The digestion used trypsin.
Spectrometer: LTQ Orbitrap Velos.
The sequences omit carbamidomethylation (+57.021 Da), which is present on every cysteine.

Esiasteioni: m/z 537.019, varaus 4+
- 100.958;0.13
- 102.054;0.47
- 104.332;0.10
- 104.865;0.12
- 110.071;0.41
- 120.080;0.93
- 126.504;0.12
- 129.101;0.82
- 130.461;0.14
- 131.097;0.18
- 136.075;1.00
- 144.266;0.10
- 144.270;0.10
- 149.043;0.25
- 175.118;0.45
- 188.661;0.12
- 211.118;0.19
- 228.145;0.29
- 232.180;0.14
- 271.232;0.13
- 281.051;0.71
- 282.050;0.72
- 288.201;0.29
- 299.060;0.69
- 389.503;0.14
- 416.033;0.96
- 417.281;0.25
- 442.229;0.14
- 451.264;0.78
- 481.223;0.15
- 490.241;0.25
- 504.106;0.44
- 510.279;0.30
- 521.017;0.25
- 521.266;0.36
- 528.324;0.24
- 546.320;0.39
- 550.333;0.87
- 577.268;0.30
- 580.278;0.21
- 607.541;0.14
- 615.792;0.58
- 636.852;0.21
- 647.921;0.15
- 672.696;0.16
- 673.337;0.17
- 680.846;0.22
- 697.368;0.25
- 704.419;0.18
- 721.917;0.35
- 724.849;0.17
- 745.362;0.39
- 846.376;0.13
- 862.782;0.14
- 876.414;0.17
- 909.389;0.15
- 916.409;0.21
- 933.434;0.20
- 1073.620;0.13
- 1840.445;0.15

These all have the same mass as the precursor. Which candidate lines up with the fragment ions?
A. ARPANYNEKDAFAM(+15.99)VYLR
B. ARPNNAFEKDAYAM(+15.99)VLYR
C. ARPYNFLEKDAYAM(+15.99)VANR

The answer is A.

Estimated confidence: high, 99%
Assigned peaks: imm E (102.054) | imm F (120.080) | imm Y (136.075) | y1 (175.118) | b2-17 (211.118) | b2 (228.145) | y2 (288.201) | y3 (451.264) | b5 (510.279) | precursor-64^4+ (521.017) | precursor-64^4+ 13C (521.266) | y4 (550.333) | b10^2+ (580.278) | b11^2+ (615.792) | b6 (673.337) | y5 (697.368) | b13^2+ (724.849) | b8 (916.409)